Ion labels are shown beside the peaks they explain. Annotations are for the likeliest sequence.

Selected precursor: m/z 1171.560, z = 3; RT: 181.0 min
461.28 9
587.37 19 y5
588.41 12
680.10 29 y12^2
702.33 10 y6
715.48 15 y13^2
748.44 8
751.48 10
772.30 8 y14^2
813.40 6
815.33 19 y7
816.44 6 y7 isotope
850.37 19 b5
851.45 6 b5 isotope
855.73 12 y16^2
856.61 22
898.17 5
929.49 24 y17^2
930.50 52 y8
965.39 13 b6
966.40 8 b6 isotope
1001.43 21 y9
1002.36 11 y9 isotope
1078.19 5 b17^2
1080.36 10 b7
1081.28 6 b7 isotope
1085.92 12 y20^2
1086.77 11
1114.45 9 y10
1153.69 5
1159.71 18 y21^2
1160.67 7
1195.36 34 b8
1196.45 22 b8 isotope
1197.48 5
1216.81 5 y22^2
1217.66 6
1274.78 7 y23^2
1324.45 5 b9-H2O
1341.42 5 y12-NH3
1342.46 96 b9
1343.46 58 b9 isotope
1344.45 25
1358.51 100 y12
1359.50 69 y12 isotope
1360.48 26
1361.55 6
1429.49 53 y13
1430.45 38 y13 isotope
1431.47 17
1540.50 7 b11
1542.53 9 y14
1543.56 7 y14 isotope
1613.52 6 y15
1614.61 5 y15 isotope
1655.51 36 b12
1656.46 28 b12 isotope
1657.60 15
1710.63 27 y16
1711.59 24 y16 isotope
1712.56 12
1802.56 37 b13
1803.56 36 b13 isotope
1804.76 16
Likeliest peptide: [+229.1629]-ETQYVDDDFPTDFPAIAPFLADIDTSHSR, 99%
Modifications: a TMT 6/10/11-plex tag on the N-terminus | Chemical formula: C155[13C]4H231N36[15N]O53 | Calculated mass: 3511.6622 Da | Precursor neutral mass: 3511.658 Da | Order not shown by the fragments: E1-V5, P10-T11, P18-F19, T25-R29

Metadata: Organism of origin: Mus musculus. Conditions of this sample: strain: C2C12; material: myoblast cells; treatment: APEX-galectin-1 proximity labeling; extract: streptavidin enrichment of biotinylated proteins. enzyme=trypsin. Run on Orbitrap Fusion, fragmented with CID. The fragment scans are low resolution (about ±0.5 m/z).